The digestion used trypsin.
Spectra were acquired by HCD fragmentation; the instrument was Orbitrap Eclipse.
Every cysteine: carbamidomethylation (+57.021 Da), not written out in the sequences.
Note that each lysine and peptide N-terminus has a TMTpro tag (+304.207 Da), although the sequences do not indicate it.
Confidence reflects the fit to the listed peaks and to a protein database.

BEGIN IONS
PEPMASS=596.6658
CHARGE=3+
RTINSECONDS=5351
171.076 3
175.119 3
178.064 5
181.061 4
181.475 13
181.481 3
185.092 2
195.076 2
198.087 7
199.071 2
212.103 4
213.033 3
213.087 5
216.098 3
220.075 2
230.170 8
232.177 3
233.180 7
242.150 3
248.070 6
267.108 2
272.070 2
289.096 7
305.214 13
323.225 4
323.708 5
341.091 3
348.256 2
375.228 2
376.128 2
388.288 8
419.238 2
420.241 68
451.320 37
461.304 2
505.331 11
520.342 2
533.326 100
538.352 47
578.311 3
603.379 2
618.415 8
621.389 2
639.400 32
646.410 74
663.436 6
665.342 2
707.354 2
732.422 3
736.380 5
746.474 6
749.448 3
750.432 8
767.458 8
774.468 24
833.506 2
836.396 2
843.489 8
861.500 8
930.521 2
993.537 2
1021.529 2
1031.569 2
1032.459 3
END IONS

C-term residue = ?
It is lysine (K).

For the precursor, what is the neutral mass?
1786.976 Da, obtained as 3 × (m/z − 1.00728).

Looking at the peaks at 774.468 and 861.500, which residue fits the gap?
The interval measures 87.032 and matches serine (S), residue mass 87.032.

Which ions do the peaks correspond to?
451.32 [y1]; 538.35 [y2]; 639.40 [y3]; 767.46 [y4]; 420.24 [b1]; 533.33 [b2]; 646.41 [b3]; 774.47 [b4]; 861.50 [b5]; 1021.53 [b6]; 520.34 [y2-H2O]; 621.39 [y3-H2O]; 749.45 [y4-H2O]; 750.43 [y4-NH3]; 375.23 [y4-H2O^2]; 843.49 [b5-H2O]; 505.33 [a2]; 618.42 [a3]; 746.47 [a4]; 833.51 [a5]; 993.54 [a6]; 198.09 [int QS-H2O]; 216.10 [int QS]; 220.08 [int SC-CO]; 242.15 [int LQ]; 248.07 [int SC]; 289.10 [int CQ]; 376.13 [int QSC]; 305.21 [intact tag]

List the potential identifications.
DILQSCQTSK
Estimated probability: 0.99

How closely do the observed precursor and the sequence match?
The calculated m/z equals 596.6654; accordingly, the error equals +0.6 ppm.

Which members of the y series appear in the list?
y1, y2, y3 and y4.

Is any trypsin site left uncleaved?
None.